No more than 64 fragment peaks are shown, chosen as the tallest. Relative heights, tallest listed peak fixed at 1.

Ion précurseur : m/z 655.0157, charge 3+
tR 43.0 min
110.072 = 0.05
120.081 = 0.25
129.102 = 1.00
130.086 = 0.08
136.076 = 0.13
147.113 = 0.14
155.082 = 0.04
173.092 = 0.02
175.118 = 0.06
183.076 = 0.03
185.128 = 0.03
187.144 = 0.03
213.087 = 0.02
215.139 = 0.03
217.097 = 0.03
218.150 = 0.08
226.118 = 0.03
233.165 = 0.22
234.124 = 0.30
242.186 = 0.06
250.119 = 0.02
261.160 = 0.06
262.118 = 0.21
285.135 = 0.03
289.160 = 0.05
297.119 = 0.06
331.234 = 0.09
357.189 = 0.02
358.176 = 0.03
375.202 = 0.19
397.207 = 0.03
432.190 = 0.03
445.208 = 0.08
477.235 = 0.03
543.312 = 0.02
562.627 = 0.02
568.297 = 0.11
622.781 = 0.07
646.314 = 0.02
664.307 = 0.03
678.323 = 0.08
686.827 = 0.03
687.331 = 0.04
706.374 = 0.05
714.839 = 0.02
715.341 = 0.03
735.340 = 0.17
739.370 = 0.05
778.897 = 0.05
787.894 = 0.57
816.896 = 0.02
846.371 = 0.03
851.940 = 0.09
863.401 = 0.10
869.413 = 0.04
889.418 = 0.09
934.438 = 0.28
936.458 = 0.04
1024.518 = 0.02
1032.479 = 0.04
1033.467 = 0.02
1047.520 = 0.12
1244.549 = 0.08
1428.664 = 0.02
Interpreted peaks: 147.11 y1 +K, 218.15 y2 +A, 331.23 y3 +L, 543.31 y5 +PD, 706.37 y6 +Y, 739.37 y13 2+, 787.89 y14 2+ +P, 851.94 y15 2+ +K, 568.30 y15 3+, 261.16 b2 +FL, 816.90 b14 2+, 129.10 y1-H2O, 130.09 y1-NH3, 233.17 a2, 397.21 int PGLE, 120.08 Imm-F, 136.08 Imm-Y
Candidate peptides:
#1 FLKPGLENSRDYPDLAK: 99%
Formula: C89H139N23O27; Theoretical neutral mass: 1962.0211 Da; Explained intensity: 51%; From protein: Sterol carrier protein 2 (SCP2, A0ABI7ZBT2); Protein positions: 38-54; Species: Felis catus; Precursor neutral mass: 1962.025 Da; Order taken from the database: F1-L2, G5-D11, P13-D14

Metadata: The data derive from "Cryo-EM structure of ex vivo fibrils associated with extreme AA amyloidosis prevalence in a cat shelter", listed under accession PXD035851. The sample was sourced from Felis catus. Kidney amyloid fibrils extracted by collagenase digestion, Tris-EDTA homogenisation and water extraction; urea/DTT solubilised, alkylated, trypsin digested, C18 cleanup; nanoLC C18 70 min gradient, Q Exactive positive mode, top-10 HCD DDA. Sample details: strain: domestic short hair; material: kidney; health: AA amyloidosis with renal failure; setting: animal shelter. Protease: trypsin. Which instrument and fragmentation? Q Exactive and HCD.